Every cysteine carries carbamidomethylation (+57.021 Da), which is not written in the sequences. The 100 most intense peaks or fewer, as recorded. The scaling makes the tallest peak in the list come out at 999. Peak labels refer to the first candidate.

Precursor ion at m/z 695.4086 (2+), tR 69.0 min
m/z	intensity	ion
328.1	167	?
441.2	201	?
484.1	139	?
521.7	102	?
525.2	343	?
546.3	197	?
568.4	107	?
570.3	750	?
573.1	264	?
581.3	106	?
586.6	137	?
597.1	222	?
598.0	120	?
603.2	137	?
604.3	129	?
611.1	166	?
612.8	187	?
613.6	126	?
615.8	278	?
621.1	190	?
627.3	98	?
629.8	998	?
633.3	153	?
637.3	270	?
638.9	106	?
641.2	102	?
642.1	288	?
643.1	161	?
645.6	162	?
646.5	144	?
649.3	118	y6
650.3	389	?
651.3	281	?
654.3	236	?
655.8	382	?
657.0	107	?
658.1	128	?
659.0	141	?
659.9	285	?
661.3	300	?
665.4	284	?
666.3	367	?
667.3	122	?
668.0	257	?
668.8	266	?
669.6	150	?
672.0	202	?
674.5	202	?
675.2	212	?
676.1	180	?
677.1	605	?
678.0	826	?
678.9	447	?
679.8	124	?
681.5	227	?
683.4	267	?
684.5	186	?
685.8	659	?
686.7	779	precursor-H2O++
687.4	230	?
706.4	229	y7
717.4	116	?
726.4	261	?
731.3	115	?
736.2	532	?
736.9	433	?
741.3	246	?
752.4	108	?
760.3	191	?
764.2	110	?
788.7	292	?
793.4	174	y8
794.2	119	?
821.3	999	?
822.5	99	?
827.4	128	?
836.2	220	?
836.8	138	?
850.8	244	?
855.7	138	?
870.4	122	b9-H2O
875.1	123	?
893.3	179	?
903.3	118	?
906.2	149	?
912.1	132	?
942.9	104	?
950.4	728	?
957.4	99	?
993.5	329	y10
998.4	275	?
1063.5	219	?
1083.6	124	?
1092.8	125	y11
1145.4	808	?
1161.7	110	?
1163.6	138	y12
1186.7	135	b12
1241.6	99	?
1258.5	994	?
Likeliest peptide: ILAVSLSGFGLQGK, 0.99
Formula: C64H108N16O18; Precursor mass error: -0.1 ppm; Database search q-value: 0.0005; Order taken from the database: S5-L6, F9-Q12, G13-K14

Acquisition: Protease for the digest: trypsin. Fragmentation used: CID. Fragments were measured at unit resolution, so match them within 0.5 m/z.